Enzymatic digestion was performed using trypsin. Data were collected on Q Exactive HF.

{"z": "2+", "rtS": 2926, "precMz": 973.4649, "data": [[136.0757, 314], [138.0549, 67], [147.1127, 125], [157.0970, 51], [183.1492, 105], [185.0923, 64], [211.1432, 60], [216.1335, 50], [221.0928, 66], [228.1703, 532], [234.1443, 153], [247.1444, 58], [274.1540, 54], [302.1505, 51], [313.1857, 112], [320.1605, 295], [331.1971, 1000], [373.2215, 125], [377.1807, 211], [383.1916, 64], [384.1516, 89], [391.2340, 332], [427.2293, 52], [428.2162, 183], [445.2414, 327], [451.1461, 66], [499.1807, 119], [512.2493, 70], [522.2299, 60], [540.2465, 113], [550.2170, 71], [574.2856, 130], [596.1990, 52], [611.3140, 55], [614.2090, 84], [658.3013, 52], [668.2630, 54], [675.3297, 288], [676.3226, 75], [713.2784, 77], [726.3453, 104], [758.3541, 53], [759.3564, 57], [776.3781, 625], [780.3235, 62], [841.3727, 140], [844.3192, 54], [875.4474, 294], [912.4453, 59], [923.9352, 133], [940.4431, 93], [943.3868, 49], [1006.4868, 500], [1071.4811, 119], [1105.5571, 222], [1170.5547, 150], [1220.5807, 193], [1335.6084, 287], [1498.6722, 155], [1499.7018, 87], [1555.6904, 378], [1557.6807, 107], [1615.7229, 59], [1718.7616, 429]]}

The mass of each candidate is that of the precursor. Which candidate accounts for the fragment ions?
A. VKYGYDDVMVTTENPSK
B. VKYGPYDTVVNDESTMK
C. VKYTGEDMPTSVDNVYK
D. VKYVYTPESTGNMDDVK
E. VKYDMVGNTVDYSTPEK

The answer is A, VKYGYDDVMVTTENPSK.

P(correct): 0.99
Annotated peaks: 147.1127 y1+, 234.1443 y2+, 331.1971 y3+, 445.2414 y4+, 574.2856 y5+, 675.3297 y6+, 776.3781 y7+, 875.4474 y8+, 1006.4868 y9+, 1105.5571 y10+, 1220.5807 y11+, 1335.6084 y12+, 1498.6722 y13+, 1555.6904 y14+, 1718.7616 y15+, 923.9352 y16++, 228.1703 b2+, 391.2340 b3+, 611.3140 b5+, 726.3453 b6+, 841.3727 b7+, 940.4431 b8+, 1071.4811 b9+, 1170.5547 b10+, 1615.7229 b14+, 216.1335 y2-H2O+, 313.1857 y3-H2O+, 427.2293 y4-H2O+, 428.2162 y4-NH3+, 658.3013 y6-NH3+, 759.3564 y7-NH3+, 211.1432 b2-NH3+, 373.2215 b3-H2O+, 912.4453 a8+, 157.0970 int PS-CO, 185.0923 int PS, 221.0928 int YG, 451.1461 int GYDD, 499.1807 int YGYD, 512.2493 int KYGY, 136.0757 imm Y